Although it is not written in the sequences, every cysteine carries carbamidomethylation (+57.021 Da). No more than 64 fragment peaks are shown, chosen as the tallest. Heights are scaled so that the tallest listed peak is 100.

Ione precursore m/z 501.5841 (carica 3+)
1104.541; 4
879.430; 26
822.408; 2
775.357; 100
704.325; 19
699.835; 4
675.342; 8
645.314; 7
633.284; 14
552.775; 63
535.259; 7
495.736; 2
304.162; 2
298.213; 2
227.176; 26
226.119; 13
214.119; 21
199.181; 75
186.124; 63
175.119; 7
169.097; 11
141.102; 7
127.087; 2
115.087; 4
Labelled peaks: 175.119 is y1 | 304.162 is y2 | 675.342 is y6 | 822.408 is y7 | 879.430 is y8 | 1104.541 is y10 | 552.775 is y10++ | 645.314 is y12++ | 214.119 is b2 | 495.736 is y9-NH3++ | 186.124 is a2 | 226.119 is internal PQ
ID: NVANPQGFGEGKER
Certainty: firm
PTMs: none
Precursor error: +2.1 ppm
Backbone bonds with an ion: 7 of 13
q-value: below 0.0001
Protein match: Outer-membrane porin D (oprQ, Q88R66)
Residues: 370-383
Taxon: Pseudomonas putida
Order not fixed by the main ion series: N1-V2, A3-N4, P5-Q6, G9-K12

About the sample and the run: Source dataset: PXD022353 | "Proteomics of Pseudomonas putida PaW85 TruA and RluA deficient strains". organism=Pseudomonas putida KT2440. Sample conditions: strain: PaW85 (KT2440 isogenic); material: whole cells; genotype: wild type; medium: M9 glucose + casamino acids; time: mid-log phase. The enzyme used for digestion was trypsin. The measurements were made on LTQ Orbitrap XL.